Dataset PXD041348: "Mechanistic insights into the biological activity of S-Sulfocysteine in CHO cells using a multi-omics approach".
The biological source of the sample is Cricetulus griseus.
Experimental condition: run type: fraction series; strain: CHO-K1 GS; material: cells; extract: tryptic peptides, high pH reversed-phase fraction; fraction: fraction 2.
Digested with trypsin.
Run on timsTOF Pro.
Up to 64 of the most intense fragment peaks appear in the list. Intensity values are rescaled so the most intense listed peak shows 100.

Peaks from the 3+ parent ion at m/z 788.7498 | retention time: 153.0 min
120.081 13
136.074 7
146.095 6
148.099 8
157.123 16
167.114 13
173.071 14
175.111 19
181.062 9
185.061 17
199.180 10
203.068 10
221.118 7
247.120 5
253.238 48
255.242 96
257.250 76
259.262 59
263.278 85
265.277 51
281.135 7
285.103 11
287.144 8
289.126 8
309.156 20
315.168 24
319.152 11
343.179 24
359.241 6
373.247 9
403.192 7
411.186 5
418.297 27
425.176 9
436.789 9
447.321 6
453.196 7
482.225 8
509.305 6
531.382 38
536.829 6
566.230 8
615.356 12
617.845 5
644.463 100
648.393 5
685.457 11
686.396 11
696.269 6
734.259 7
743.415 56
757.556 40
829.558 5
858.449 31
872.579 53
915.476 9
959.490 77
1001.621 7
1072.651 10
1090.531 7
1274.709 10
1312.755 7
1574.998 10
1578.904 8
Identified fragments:
y3 +ALR	359.241
y5 +QQ	615.356
y6 +A	686.396
y7 +G	743.415
y8 +D	858.449
y9 +T	959.490
y10 +M	1090.531
b1 +[TMTpro]-I	418.297
b2 +I	531.382
b3 +I	644.463
b4 +L	757.556
b5 +D	872.579
b6 +E	1001.621
b7 +A	1072.651
b9 +DS	1274.709
Putative peptide: [TMTpro]-IIILDEADSMTDGAQQALR
Estimated confidence: almost certain
Runners-up: n/a
Calculated monoisotopic mass: 2363.2327 Da
Intensity explained: 37%
Backbone bonds with an ion: 14 of 18
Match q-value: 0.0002
Protein match: Replication factor C subunit 2 (Rfc2, A0A9J7JIC1)
Location: 135-153
Protein's organism: Cricetulus griseus
Measured neutral mass: 2363.228 Da
Stretches of unproven order: D8-S9, A17-R19